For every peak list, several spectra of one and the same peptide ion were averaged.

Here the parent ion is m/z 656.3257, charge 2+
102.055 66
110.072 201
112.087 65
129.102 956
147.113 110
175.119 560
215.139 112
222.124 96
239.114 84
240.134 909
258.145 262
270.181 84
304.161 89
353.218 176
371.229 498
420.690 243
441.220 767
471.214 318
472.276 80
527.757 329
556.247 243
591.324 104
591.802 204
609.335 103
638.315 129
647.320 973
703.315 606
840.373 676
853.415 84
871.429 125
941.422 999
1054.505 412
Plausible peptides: {"EKITHFDHER": "99%"}
Chemical formula: C57H86N18O18
Calculated monoisotopic mass: 1310.6367 Da
Intensity explained: 87%
Protein match: Catalase HPII (katE, P21179)
Protein positions: 112-121
Species: Escherichia coli
Peak identities:
* 102.055 = a1
* 110.072 = imm(H)
* 112.087 = imm(R-NH3)
* 175.119 = y1
* 215.139 = int. IT
* 239.114 = int. TH
* 240.134 = b2-H2O
* 258.145 = b2
* 304.161 = y2
* 353.218 = b3-H2O
* 371.229 = b3
* 420.690 = y6++
* 441.220 = y3
* 471.214 = y7++
* 472.276 = b4
* 527.757 = y8++
* 556.247 = y4
* 591.324 = b5-H2O
* 591.802 = y9++
* 609.335 = b5
* 647.320 = precursor-H2O++
* 703.315 = y5
* 840.373 = y6
* 853.415 = b7-H2O
* 871.429 = b7
* 941.422 = y7
* 1054.505 = y8

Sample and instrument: Organism of origin: Escherichia coli. MS/MS fragmentation: HCD.